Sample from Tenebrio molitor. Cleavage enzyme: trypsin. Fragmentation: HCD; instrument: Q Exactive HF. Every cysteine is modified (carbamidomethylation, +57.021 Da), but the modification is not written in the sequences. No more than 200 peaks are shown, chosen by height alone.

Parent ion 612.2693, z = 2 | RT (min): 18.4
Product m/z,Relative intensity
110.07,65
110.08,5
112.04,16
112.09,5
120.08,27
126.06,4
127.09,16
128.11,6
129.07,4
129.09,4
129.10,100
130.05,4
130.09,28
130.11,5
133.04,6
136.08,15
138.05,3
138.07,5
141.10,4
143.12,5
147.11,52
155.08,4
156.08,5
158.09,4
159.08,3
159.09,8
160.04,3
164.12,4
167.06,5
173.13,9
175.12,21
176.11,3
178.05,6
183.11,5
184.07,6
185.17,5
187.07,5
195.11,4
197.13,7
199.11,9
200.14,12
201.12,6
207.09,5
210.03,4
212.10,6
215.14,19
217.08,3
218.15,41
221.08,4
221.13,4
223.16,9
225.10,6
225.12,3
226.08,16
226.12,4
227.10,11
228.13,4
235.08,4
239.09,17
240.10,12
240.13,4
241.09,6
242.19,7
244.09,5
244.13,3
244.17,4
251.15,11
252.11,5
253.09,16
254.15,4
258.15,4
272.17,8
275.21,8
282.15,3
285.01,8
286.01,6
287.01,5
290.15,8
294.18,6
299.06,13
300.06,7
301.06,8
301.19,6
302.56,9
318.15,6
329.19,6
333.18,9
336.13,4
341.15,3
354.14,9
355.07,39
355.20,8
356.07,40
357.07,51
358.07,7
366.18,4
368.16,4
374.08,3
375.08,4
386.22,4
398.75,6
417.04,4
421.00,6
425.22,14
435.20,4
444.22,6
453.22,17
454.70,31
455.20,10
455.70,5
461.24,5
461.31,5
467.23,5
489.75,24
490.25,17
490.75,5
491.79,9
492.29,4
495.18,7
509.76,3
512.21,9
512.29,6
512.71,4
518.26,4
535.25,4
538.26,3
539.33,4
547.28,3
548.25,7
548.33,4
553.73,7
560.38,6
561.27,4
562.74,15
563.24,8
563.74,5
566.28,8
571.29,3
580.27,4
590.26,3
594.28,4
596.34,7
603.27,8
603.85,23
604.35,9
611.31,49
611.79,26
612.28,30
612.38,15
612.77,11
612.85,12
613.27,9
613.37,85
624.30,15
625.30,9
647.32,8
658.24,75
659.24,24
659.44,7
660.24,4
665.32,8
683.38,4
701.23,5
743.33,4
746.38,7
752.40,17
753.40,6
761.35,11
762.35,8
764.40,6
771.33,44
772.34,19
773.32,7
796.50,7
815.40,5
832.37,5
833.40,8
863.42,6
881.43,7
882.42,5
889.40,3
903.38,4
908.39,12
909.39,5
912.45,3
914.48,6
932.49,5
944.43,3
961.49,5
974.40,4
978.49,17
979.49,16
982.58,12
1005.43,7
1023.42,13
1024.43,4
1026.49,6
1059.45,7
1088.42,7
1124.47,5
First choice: VTDHIYCCR - 99%
Chemical formula: C50H78N16O16S2; Theoretical neutral mass: 1222.5223 Da; Cleavages seen: 7 of 8; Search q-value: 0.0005; Protein: Dymeclin (GEV33_008958, A0A8J6LB42); Position in protein: 654-662; Measured neutral mass: 1222.524 Da
Annotation: imm H = 110.07, imm R-17 = 112.09, imm C(cam) = 133.04, imm Y = 136.08, y1-17 = 158.09, a2 = 173.13, y1 = 175.12, b2-18 = 183.11, b2 = 201.12, internal-TDH-18 = 336.13, internal-TDH = 354.14, internal-DHI = 366.18, b4-18 = 435.20, y6^2 = 454.70, y6^2 iso1 = 455.20, y6^2 iso2 = 455.70, internal-TDHI = 467.23, y3 = 495.18, y7^2 = 512.21, y7^2 iso1 = 512.71, y8-18^2 = 553.73, y8^2 = 562.74, y8^2 iso1 = 563.24, y8^2 iso2 = 563.74, prec-18^2 = 603.27, y4 = 658.24, y4 iso1 = 659.24, y4 iso2 = 660.24, y5 = 771.33, y5 iso1 = 772.34, y6 = 908.39, y6 iso1 = 909.39, y7 = 1023.42, y7 iso1 = 1024.43, y8 = 1124.47
Looks chimeric with: EIGEHVVSVKK (2+), giving y1 = 147.11, y2 = 275.21, y4 = 461.31, y5 = 560.38, y6 = 659.44, b7 = 764.40, y7 = 796.50